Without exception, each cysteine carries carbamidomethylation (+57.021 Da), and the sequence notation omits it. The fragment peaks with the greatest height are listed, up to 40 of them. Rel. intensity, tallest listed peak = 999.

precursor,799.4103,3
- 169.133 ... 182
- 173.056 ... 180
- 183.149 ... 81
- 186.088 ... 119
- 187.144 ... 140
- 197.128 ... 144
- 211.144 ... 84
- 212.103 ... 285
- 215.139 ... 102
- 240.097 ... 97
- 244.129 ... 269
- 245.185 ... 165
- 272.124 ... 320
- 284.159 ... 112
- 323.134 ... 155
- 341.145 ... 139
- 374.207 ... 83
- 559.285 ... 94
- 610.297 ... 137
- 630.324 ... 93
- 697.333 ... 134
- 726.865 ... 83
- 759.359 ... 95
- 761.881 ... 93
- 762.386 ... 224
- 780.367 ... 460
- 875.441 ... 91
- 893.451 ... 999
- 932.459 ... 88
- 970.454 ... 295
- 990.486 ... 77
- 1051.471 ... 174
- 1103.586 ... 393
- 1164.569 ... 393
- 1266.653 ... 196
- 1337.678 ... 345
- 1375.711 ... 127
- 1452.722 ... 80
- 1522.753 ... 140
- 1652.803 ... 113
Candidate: DGVPVSPFHDIPLYANAEQTIL, about even
Measured neutral mass: 2395.209 Da
Interpreted peaks:
ion	m/z
y20-H2O++	1103.586
b11+	1164.569
b3+	272.124
a3+	244.129
b2+	173.056
y2+	245.185
int(PFHDI)	610.297
int(PVS)	284.159
int(PLYAN)	559.285
int(PLYANA)	630.324
int(PLY)	374.207

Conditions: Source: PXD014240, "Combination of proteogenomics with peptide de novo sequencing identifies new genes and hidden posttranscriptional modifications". The sample is from Sordaria macrospora. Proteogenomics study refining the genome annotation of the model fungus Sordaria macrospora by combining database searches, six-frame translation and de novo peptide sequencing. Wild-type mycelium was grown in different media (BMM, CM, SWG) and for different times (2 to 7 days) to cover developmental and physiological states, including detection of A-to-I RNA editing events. Sample details: strain: R19027 (wild type); genotype: wild type; genome: PRJNA391581; material: mycelium; time: 7 days; medium: BMM liquid medium; method: trypsin digestion, pH 8. Peptides were produced with trypsin as the protease.